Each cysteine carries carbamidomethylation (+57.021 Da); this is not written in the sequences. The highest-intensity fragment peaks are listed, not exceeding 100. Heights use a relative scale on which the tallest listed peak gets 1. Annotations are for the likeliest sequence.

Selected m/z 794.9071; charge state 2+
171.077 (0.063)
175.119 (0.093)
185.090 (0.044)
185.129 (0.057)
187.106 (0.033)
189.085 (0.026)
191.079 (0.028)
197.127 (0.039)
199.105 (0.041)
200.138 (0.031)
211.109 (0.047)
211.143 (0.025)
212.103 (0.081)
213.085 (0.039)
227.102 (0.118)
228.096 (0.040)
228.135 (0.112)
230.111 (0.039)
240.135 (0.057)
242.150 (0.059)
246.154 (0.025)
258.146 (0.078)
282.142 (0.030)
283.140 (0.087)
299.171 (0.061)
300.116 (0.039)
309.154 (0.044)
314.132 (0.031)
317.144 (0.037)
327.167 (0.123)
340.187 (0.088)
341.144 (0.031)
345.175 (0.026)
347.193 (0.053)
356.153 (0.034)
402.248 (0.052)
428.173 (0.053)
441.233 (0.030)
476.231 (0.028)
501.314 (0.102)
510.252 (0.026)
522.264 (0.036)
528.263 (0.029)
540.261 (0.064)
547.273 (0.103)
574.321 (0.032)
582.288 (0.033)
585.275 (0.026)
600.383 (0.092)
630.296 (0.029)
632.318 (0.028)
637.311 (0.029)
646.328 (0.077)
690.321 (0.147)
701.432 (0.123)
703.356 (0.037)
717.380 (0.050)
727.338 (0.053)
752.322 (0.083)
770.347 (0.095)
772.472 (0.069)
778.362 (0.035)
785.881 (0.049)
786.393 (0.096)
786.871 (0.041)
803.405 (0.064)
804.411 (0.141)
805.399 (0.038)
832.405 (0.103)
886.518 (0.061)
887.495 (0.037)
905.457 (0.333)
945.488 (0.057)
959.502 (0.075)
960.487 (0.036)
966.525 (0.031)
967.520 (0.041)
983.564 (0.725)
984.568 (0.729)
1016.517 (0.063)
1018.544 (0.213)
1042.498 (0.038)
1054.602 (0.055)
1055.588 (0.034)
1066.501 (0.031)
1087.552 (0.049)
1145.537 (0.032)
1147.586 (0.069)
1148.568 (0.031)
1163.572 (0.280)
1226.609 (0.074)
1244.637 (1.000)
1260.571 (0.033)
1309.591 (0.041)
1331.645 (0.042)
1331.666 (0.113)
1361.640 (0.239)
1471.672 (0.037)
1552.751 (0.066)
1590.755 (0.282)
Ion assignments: 347.19 y(3) +AEK, 476.23 y(4) +E, 547.27 y(5) +A, 717.38 y(7) +AV, 804.41 y(8) +S, 905.46 y(9) +T, 1018.54 y(10) +L, 1147.59 y(11) +E, 1244.64 y(12) +P, 1331.67 y(13) +S, 258.15 b(3) +VGT, 345.18 b(4) +S, 240.14 b(3)-H2O, 327.17 b(4)-H2O, 786.39 parent-NH3²⁺, 242.15 int. AVA, 314.13 int. SPE, 340.19 int. PEL, 441.23 int. PELT, 528.26 int. PELTS
Proposed sequence: VGTSPELTSAVAEAEK (confidence 0.99)
Mods: none
Molecular formula: C67H113N17O27
Calculated mass: 1587.7992 Da
Precursor mass error: +0.3 ppm
From protein: Phosphoglucosamine mutase (glmM, A0ABY3Z3M7)
Organism: Streptomyces rimosus

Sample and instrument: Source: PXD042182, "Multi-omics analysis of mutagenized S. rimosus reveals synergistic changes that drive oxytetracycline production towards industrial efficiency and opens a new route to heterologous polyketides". The specimen is from Streptomyces rimosus subsp. rimosus. Protease for the digest: trypsin. Data acquired on Q Exactive HF. Charge deconvolution was applied to those fragments whose charge was readable.